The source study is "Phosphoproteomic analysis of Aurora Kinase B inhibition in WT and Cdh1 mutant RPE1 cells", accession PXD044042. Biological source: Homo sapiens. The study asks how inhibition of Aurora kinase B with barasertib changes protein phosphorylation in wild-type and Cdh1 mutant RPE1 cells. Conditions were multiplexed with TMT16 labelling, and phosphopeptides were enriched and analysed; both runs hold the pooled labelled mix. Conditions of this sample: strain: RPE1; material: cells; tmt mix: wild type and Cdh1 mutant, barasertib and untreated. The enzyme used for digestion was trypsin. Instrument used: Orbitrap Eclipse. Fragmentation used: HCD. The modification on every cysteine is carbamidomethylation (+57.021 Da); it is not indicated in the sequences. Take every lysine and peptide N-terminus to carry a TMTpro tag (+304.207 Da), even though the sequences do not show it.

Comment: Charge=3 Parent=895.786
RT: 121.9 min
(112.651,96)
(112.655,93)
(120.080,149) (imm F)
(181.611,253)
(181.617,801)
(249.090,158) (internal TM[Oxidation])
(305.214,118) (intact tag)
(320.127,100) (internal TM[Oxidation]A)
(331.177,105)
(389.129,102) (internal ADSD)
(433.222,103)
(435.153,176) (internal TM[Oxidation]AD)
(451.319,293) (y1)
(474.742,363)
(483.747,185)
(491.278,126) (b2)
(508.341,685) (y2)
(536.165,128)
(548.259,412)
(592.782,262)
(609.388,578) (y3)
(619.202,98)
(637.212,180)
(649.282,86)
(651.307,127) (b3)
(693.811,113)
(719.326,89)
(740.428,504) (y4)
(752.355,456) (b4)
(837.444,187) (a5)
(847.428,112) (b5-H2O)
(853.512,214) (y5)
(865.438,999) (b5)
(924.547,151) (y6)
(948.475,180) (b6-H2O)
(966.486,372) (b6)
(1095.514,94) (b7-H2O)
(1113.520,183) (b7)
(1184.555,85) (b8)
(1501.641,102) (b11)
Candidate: ADCTITM[Oxidation]ADSDFLALMTGK - high
Modified residues: oxidation on M7; Chemical formula: C102[13C]14H191N23[15N]4O38S3; Calculated monoisotopic mass: 2684.3357 Da; Intensity explained: 65%; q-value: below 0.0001; Source protein: Sterol carrier protein 2 (SCP2, P22307); Residues: 493-511; Protein's organism: Homo sapiens; Neutral mass: 2684.336 Da